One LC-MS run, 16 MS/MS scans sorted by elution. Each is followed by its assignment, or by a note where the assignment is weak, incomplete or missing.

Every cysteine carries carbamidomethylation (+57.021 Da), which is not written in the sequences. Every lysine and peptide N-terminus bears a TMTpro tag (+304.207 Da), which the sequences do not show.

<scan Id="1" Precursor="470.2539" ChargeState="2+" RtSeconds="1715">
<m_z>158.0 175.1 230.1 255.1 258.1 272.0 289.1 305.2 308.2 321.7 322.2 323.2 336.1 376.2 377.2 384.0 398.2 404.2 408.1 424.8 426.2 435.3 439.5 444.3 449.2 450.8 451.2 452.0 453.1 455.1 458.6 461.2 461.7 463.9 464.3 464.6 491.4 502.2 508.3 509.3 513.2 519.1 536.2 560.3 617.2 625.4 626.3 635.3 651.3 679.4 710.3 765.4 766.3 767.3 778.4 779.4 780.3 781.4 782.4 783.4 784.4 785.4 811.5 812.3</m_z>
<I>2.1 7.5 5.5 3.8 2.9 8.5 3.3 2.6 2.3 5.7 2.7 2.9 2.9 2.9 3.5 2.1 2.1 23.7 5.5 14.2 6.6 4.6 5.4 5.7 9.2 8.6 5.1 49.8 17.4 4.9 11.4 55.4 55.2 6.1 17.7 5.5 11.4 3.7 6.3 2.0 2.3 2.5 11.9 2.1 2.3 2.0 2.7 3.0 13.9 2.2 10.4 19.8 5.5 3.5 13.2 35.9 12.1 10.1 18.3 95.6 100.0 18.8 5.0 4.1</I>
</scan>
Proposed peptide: no reliable match

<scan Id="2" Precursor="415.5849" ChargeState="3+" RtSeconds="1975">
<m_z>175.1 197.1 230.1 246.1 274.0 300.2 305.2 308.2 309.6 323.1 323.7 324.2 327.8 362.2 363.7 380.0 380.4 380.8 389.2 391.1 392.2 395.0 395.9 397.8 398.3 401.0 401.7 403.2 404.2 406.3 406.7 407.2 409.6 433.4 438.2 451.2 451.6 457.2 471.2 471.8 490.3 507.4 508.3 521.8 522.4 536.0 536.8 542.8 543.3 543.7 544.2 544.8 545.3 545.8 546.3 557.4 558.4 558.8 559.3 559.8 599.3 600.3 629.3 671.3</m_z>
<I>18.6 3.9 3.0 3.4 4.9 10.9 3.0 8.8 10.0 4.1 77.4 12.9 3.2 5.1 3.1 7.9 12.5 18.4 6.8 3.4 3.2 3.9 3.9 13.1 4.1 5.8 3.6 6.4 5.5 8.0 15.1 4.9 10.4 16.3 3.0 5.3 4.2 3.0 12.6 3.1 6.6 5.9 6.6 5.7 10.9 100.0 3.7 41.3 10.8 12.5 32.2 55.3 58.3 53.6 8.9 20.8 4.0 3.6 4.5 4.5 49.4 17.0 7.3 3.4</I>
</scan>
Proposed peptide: GAGRPVVER
Probability: 80%
Peak annotations: 175.1 is y1, 300.2 is y5^2, 323.7 is b4^2, 362.2 is b1, 397.8 is y7-H2O^2, 403.2 is y3, 406.7 is y7^2, 433.4 is b2 or y8-H2O^2, 471.2 is b7^2, 490.3 is b3, 536.0 is b8^2, 599.3 is y5, 600.3 is y5 M+1

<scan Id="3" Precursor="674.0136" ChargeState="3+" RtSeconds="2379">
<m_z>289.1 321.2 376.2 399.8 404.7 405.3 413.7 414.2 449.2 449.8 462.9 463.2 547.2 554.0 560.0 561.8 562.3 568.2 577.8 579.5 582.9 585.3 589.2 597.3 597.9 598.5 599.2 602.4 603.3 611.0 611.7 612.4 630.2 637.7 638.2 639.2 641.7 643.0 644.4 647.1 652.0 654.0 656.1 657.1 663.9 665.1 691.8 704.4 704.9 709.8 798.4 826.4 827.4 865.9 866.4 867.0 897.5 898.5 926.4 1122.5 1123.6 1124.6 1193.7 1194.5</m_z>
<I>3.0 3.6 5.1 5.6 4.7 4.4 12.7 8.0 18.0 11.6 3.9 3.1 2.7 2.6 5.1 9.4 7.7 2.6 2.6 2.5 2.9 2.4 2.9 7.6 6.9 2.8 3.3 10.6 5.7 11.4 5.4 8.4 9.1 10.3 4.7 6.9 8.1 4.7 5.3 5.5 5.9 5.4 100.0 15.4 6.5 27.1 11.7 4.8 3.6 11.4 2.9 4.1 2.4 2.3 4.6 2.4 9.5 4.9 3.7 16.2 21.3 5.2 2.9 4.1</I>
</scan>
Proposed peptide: no reliable match

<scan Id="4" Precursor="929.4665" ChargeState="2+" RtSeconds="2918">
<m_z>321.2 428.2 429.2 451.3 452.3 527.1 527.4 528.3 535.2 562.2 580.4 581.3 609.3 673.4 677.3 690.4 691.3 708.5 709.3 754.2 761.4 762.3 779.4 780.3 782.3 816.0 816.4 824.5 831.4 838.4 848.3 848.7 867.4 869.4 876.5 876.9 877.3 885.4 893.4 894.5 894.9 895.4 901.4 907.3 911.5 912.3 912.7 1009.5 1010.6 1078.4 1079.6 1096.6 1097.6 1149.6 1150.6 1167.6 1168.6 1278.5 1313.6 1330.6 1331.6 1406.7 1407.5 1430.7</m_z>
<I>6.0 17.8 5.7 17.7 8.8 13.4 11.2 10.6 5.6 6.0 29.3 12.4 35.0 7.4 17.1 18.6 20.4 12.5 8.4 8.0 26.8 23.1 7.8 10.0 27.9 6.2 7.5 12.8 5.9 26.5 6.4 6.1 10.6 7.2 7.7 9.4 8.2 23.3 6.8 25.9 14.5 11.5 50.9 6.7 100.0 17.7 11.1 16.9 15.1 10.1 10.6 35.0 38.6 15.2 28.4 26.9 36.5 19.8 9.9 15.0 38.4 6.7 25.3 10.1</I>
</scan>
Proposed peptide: no peptide assigned

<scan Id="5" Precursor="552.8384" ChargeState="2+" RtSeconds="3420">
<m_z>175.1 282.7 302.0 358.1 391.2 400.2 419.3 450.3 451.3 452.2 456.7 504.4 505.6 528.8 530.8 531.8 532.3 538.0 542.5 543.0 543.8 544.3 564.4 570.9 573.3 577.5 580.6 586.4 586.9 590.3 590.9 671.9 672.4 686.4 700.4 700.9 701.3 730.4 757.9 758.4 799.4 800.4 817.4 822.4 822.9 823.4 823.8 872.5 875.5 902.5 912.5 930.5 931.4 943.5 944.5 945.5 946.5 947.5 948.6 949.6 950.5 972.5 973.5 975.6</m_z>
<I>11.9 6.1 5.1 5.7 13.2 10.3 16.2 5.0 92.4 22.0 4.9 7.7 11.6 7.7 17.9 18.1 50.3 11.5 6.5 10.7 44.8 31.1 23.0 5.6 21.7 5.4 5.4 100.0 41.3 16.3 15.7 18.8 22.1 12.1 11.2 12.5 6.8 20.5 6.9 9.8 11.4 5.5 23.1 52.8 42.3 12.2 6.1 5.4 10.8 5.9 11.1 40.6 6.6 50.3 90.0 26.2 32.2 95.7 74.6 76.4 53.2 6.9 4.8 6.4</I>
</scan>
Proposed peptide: NLPTSLR
Probability: 70%
Peak annotations: 175.1 is y1, 358.1 is y3-NH3, 391.2 is a1, 419.3 is b1, 504.4 is a2, 532.3 is b2, 543.8 is p-H2O^2, 573.3 is y5, 686.4 is y6, 730.4 is b4, 799.4 is b5-H2O, 817.4 is b5, 902.5 is a6, 912.5 is b6-H2O, 930.5 is b6, 931.4 is b6 M+1

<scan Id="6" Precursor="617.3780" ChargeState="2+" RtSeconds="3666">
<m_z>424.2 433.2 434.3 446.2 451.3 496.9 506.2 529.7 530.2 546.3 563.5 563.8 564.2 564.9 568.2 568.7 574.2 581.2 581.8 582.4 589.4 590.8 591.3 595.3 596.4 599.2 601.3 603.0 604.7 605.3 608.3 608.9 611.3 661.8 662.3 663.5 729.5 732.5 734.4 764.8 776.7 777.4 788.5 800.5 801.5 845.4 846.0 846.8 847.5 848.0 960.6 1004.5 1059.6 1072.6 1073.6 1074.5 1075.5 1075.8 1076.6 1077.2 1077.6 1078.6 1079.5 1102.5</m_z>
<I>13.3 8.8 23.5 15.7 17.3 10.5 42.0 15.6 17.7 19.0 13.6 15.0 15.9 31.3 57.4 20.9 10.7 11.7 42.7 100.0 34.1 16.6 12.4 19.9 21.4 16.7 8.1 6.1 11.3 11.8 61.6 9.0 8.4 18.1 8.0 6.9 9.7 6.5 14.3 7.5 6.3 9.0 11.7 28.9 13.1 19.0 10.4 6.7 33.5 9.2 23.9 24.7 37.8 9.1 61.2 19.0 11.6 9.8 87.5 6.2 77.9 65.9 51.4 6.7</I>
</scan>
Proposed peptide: EAGTALLVR
Probability: 90%
Matched intensity: 17%
Taxon: Streptomyces formicae
Residues the ladder does not order: G3-A5
Peak annotations: 434.3 is b1, 608.3 is p-H2O^2, 729.5 is y7, 734.4 is b5, 800.5 is y8, 801.5 is y8 M+1, 847.5 is b6, 960.6 is b7, 1059.6 is b8

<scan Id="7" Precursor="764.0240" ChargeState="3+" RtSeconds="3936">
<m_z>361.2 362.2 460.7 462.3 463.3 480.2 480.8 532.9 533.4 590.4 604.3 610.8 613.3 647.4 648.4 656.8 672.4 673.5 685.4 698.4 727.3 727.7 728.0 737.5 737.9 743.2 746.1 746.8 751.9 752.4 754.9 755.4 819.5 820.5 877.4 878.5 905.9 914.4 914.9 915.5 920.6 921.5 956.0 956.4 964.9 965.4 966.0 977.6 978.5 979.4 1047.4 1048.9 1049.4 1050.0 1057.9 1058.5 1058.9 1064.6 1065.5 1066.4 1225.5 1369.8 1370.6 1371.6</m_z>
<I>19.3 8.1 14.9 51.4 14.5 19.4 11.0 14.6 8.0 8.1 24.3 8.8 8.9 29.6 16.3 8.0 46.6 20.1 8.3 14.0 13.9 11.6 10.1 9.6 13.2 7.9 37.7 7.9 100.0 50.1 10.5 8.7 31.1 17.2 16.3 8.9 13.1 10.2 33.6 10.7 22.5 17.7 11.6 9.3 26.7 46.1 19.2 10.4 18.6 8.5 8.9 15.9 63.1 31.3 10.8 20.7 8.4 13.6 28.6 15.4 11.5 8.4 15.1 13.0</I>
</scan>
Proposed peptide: no confident match

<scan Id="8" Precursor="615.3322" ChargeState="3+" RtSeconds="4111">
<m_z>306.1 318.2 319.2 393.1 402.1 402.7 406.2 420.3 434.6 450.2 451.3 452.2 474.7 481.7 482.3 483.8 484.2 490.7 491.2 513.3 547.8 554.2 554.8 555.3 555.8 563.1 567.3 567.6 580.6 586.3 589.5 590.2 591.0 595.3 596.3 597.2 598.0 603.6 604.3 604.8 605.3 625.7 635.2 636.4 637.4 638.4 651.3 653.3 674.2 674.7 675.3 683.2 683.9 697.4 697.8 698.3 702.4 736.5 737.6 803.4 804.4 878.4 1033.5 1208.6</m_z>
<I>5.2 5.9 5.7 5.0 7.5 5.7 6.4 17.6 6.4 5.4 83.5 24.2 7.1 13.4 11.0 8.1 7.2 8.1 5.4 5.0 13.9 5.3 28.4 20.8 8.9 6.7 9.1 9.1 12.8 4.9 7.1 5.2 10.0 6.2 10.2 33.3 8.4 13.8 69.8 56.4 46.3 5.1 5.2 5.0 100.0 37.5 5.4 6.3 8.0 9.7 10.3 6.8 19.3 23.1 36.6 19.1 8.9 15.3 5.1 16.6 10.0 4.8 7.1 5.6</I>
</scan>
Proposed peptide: unassigned

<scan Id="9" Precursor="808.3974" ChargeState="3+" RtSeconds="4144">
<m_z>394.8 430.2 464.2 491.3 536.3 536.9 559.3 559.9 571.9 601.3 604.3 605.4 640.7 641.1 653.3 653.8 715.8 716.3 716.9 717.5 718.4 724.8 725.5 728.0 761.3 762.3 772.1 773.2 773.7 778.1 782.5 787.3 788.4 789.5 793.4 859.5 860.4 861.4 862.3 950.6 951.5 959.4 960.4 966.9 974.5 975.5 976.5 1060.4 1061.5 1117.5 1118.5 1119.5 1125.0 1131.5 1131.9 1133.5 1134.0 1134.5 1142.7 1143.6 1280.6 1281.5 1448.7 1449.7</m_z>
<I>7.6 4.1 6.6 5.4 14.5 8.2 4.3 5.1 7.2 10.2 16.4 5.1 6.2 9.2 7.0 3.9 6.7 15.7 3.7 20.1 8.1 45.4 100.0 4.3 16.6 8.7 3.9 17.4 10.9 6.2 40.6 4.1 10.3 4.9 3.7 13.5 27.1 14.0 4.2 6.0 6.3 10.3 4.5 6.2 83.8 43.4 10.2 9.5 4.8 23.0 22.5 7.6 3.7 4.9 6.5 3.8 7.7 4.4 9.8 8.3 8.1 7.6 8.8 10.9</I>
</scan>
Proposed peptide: unidentified

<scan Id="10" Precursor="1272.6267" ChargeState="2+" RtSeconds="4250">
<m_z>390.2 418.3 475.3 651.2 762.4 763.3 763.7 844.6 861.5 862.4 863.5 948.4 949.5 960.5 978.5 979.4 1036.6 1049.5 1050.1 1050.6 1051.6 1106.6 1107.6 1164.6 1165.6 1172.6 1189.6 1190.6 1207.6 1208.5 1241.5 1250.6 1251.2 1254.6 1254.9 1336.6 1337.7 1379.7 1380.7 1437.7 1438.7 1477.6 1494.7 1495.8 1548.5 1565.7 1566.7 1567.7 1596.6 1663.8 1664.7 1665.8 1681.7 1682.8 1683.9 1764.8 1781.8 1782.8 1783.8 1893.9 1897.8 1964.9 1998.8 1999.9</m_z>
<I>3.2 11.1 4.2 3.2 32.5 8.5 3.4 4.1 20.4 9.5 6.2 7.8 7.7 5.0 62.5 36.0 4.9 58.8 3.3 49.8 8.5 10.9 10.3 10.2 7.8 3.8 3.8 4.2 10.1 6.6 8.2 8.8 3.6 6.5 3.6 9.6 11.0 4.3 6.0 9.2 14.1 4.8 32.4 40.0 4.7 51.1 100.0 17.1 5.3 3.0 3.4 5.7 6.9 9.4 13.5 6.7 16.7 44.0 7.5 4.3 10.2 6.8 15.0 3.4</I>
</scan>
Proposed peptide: not identified

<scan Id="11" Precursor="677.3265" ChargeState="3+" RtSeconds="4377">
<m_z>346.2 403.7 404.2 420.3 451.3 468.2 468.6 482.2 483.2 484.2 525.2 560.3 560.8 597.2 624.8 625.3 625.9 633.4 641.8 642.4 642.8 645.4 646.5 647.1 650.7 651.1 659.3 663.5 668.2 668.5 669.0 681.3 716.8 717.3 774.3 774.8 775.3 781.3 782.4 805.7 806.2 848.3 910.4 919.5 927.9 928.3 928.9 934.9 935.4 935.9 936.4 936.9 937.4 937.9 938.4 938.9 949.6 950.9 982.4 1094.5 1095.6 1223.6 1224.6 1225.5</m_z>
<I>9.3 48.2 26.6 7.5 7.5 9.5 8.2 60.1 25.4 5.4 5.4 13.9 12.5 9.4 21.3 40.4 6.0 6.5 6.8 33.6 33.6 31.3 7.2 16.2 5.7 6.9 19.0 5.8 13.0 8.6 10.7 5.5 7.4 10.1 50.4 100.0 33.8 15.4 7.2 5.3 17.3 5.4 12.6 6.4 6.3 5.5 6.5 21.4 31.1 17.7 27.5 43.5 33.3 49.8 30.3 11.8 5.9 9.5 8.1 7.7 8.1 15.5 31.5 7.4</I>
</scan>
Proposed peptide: DRDDELAELADFCR as its M+1 isotope
Probability: 90%
Matched intensity: 38%
Residues the ladder does not order: R2-D3, L6-A7, F12-C13
Peak annotations: 346.2 is b3^2, 403.7 is b4^2, 420.3 is b1, 468.2 is b5^2, 482.2 is y3, 483.2 is y3 M+1, 560.3 is b7^2, 597.2 is y4, 624.8 is b8^2, 663.5 is a3, 668.2 is y5, 681.3 is b9^2, 717.3 is b10^2, 774.8 is b11^2, 781.3 is y6, 782.4 is y6 M+1, 806.2 is b4, 910.4 is y7, 927.9 is b13^2, 935.4 is b5, 1094.5 is y9, 1223.6 is y10

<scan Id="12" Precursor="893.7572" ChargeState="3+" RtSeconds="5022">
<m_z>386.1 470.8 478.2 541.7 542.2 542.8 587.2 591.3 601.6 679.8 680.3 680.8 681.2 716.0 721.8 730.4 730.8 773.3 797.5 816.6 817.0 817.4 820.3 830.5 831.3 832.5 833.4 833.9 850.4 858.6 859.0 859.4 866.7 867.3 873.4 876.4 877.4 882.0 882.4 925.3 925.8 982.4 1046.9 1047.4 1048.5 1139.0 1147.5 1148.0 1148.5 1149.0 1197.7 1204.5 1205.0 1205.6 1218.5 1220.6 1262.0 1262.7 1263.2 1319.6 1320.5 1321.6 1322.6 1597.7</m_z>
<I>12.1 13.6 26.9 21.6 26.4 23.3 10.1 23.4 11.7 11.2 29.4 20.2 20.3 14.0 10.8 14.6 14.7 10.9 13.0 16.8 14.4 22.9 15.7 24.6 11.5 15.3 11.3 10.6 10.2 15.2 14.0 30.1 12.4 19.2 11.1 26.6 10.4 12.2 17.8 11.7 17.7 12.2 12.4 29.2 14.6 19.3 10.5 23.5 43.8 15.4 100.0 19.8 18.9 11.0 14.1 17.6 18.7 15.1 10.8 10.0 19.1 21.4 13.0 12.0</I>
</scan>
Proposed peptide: none found

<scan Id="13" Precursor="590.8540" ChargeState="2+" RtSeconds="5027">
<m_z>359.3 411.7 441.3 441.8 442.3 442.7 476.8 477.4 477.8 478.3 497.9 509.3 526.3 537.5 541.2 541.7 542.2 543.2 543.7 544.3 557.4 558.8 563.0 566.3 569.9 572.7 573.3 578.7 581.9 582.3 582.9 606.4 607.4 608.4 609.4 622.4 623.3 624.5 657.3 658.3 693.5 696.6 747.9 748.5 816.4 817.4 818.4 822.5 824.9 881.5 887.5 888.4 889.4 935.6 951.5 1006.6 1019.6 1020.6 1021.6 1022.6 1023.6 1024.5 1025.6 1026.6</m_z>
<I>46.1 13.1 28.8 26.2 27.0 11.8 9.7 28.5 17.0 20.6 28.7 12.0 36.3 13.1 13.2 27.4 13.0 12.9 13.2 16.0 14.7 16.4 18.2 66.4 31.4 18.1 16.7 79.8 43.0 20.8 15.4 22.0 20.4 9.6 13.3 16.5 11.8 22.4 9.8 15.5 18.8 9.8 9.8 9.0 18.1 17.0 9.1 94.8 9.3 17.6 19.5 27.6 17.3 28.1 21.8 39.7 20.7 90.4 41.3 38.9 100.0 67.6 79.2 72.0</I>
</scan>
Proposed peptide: GFLAELAR
Probability: 75%
Peak annotations: 359.3 is y3, 509.3 is b2, 581.9 is p-H2O^2, 622.4 is b3, 693.5 is b4, 822.5 is b5, 935.6 is b6, 1006.6 is b7

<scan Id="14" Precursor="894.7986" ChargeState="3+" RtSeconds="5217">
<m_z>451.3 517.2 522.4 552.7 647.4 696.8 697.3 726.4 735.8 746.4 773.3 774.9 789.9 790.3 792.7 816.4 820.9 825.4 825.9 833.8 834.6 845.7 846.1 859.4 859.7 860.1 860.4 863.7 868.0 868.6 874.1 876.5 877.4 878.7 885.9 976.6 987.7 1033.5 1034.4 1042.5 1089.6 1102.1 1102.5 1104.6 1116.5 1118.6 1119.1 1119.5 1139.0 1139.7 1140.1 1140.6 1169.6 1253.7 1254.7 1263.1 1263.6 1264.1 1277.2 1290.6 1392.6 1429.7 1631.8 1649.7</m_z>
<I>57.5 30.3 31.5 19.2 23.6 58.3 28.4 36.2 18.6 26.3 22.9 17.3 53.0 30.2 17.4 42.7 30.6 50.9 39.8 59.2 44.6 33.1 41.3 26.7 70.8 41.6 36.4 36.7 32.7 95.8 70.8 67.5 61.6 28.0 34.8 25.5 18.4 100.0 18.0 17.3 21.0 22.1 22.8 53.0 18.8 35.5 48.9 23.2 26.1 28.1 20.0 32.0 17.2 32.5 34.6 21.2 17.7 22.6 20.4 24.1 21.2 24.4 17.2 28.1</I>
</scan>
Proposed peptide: GPQDACGVFGVWAPGEEVAK
Probability: 90%
Matched intensity: 33%
Taxon: Streptomyces formicae
Residues the ladder does not order: G1-A5, C6-V8, F9-G10, G15-V18
Peak annotations: 451.3 is y1, 522.4 is y2, 647.4 is b10^2, 696.8 is b11^2, 773.3 is b5, 789.9 is b12^2, 816.4 is b13-H2O^2, 825.4 is b13^2, 874.1 is b14^2, 1033.5 is y7, 1034.4 is y7 M+1, 1089.6 is b8, 1104.6 is y8, 1116.5 is b19^2, 1290.6 is y9, 1392.6 is b11, 1429.7 is y11-NH3, 1631.8 is b13-H2O, 1649.7 is b13

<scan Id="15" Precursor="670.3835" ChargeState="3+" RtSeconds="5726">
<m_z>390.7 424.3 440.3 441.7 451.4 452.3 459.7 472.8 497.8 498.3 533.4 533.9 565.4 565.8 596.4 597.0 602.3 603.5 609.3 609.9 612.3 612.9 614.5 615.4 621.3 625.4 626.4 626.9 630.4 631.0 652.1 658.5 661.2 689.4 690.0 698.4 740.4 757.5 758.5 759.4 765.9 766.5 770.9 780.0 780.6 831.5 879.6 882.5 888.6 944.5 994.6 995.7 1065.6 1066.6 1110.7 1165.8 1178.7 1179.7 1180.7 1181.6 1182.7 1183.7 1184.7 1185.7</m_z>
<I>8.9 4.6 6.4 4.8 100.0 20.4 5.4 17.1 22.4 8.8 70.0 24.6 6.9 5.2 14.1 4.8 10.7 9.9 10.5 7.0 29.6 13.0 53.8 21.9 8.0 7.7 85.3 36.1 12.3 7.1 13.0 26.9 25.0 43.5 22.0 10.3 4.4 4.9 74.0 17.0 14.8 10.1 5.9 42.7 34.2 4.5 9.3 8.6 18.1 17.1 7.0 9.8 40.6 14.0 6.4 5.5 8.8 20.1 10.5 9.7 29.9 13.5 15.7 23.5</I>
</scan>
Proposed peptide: no peptide assigned

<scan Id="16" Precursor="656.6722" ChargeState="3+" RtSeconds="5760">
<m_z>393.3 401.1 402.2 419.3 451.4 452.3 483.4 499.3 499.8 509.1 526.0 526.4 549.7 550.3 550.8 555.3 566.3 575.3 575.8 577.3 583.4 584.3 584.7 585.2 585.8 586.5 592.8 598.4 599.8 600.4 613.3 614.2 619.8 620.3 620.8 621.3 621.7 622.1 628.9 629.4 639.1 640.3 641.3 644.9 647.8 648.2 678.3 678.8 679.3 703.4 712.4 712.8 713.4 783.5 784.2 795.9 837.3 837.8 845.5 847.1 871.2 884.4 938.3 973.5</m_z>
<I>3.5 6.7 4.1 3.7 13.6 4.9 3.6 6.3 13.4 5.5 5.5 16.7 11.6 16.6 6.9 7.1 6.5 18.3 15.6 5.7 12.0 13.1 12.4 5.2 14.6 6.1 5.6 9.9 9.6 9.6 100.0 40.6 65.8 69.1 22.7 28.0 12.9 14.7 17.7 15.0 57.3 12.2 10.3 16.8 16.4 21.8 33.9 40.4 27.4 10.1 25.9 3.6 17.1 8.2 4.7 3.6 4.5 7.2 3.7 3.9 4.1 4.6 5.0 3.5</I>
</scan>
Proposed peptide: SFMDVLTSAVPDPER
Probability: 60%
Peak annotations: 401.1 is y3, 549.7 is b7^2, 613.3 is y5, 614.2 is y5 M+1, 619.8 is b9-H2O^2, 628.9 is b9^2, 678.8 is b10^2, 712.4 is y6, 783.5 is y7, 884.4 is b5

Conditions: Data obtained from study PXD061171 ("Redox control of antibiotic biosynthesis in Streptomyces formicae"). The origin of the sample is Streptomyces formicae. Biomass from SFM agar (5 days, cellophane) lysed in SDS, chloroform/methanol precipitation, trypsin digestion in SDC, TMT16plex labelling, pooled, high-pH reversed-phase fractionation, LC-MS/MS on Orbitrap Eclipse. Recorded for this sample: material: whole-cell biomass; medium: SFM agar; time: 5 days growth. The protease here was trypsin. Which instrument and fragmentation? Orbitrap Eclipse and CID. Fragment m/z values are accurate only to about 0.5.